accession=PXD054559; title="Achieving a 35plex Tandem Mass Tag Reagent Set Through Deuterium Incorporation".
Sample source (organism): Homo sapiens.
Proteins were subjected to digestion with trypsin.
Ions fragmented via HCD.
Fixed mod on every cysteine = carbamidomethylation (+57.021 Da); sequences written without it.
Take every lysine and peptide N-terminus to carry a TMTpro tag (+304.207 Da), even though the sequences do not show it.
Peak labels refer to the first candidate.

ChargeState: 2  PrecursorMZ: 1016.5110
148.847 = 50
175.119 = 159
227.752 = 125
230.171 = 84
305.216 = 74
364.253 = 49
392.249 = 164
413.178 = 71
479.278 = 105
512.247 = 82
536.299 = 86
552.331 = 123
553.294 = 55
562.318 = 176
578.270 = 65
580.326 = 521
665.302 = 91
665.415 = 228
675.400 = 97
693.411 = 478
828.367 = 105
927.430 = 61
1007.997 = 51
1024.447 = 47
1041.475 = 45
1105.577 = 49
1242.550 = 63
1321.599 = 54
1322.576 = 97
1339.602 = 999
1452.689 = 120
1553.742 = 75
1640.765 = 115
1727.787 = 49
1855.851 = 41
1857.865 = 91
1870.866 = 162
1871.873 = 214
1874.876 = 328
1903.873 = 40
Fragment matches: 175.119 y(1), 578.270 y(6), 665.302 y(7), 828.367 y(8), 927.430 y(9), 1041.475 y(10), 1242.550 y(12), 1339.602 y(13), 1452.689 y(14), 1553.742 y(15), 1640.765 y(16), 392.249 b(1), 479.278 b(2), 580.326 b(3), 693.411 b(4), 1105.577 b(8), 1024.447 y(10)-NH3, 1321.599 y(13)-H2O, 1322.576 y(13)-NH3, 562.318 b(3)-H2O, 675.400 b(4)-H2O, 364.253 a(1), 552.331 a(3), 665.415 a(4), 1007.997 precursor-NH3(2+), 413.178 internal PSNN, 512.247 internal PSNNV, 305.216 cleaved tag
Shortlist:
1. SSTIPSNNVYSGGSMAR, 0.99
Modifications: only the fixed ones
Elemental formula: C78[13C]7H139N23[15N]2O30S
Precursor error: +2.9 ppm
Explained intensity: 77%
Cleavages seen: 11 of 16
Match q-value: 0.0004
Source protein: Serine/threonine-protein kinase MARK1 (MARK1, Q9P0L2)
Species: Homo sapiens
Measured neutral mass: 2031.007 Da